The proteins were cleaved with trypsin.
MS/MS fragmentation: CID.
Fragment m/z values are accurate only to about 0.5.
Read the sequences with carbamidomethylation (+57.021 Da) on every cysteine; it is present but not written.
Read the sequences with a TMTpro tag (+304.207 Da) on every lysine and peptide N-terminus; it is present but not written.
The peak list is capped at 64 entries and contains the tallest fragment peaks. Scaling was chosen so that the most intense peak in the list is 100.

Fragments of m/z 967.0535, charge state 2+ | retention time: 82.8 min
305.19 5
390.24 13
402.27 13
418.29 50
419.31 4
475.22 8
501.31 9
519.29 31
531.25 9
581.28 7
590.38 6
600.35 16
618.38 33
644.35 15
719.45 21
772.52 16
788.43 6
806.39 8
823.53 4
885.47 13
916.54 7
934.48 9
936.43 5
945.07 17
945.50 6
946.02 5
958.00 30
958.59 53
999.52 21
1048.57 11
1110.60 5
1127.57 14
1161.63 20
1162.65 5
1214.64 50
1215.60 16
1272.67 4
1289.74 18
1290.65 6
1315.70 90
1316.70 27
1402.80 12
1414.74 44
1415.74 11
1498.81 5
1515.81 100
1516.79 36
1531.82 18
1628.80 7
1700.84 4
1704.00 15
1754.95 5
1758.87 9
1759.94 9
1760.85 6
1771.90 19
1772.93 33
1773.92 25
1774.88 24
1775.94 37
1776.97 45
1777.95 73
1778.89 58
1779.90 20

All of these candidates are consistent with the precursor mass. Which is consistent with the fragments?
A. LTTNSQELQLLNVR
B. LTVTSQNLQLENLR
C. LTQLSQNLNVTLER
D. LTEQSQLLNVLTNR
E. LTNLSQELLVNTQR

B, peptide LTVTSQNLQLENLR.

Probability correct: 99%
Peaks accounted for:
ion	m/z
y13	1515.81
y11	1315.70
b1	418.29
y10	1214.64
y12	1414.74
y13+i	1516.79
b3	618.38
b2	519.29
precursor-H2O²⁺	958.00
y11+i	1316.70
b4	719.45
y8	999.52
b8	1161.63
b9	1289.74
b11	1531.82
y10+i	1215.60
b3-H2O	600.35
y6	772.52
y5	644.35
y9	1127.57
a1	390.24
y7	885.47
y3	402.27
b10	1402.80
b7	1048.57
y12+i	1415.74
b2-H2O	501.31
b13	1758.87
b13+i	1759.94
y4	531.25
b6	934.48
b5	806.39
b6-H2O	916.54
b12-NH3	1628.80
b9+i	1290.65
a3	590.38
b5-H2O	788.43
b8+i	1162.65
y13-NH3	1498.81
y9-NH3	1110.60
b1+i	419.31
b9-NH3	1272.67